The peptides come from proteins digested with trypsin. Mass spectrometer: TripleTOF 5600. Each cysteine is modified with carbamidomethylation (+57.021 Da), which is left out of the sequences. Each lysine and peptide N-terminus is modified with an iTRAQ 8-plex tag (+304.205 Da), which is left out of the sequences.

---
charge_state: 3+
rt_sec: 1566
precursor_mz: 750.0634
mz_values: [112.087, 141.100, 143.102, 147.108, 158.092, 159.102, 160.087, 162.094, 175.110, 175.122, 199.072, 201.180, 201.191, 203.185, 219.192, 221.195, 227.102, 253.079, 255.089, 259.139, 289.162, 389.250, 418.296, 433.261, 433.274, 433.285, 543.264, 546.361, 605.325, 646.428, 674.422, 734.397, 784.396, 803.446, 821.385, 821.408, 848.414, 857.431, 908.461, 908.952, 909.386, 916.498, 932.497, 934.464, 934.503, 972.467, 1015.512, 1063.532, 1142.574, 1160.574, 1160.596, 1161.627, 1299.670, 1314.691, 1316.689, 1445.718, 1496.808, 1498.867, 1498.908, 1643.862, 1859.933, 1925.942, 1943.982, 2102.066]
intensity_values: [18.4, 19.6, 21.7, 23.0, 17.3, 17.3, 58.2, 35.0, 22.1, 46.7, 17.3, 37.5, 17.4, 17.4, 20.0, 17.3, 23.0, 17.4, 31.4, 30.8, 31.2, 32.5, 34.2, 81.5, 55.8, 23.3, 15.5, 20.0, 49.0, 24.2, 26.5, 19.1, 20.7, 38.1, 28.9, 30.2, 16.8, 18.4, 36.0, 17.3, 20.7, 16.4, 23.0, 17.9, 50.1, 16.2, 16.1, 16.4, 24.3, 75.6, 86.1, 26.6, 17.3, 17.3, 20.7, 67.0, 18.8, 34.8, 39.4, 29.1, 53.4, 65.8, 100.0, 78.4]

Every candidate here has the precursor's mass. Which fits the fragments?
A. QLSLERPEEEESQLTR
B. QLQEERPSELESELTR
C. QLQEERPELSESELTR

C
Matched b and y ion counts: 6 for A, 15 for B and 17 for C.

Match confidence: almost certain, 99%
Ions assigned:
- imm(R-NH3), 112.087
- y1-NH3+, 158.092
- y1+, 175.122
- y2-NH3+, 259.139
- y3+, 389.250
- b1+, 433.274
- b2+, 546.361
- y5+, 605.325
- a3+, 646.428
- b3+, 674.422
- b4+, 803.446
- y7+, 821.408
- b12-NH3++, 857.431
- y15++, 908.461
- b5+, 932.497
- y9+, 1063.532
- y10-H2O+, 1142.574
- y10+, 1160.574
- y11-NH3+, 1299.670
- b8+, 1314.691
- y11+, 1316.689
- y12+, 1445.718
- b10-H2O+, 1496.808
- b11+, 1643.862
- b13+, 1859.933